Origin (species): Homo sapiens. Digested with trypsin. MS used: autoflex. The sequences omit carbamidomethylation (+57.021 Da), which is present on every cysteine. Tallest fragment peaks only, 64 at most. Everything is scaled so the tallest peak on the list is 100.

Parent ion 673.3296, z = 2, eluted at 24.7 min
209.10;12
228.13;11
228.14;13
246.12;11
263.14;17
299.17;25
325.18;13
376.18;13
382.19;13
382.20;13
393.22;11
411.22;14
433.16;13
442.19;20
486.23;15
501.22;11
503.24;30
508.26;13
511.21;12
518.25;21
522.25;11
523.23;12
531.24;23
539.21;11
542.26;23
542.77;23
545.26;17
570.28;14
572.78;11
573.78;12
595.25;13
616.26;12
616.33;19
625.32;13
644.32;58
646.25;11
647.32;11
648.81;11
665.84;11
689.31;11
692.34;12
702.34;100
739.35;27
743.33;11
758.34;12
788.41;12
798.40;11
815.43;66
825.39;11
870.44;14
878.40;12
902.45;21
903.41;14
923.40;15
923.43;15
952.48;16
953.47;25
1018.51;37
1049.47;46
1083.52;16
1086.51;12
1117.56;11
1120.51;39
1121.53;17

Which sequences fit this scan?
VYMHLPQTDNK [99%]

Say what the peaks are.
b2 263.14; y3 376.18; internal PQTD 442.19; a4 503.24; b4 531.24; y9 2+ 542.26; y9 2+ 13C 542.77; a5 616.33; b5 644.32; y6 702.34; y7-NH3 798.40; y7 815.43; y8 952.48; y9 1083.52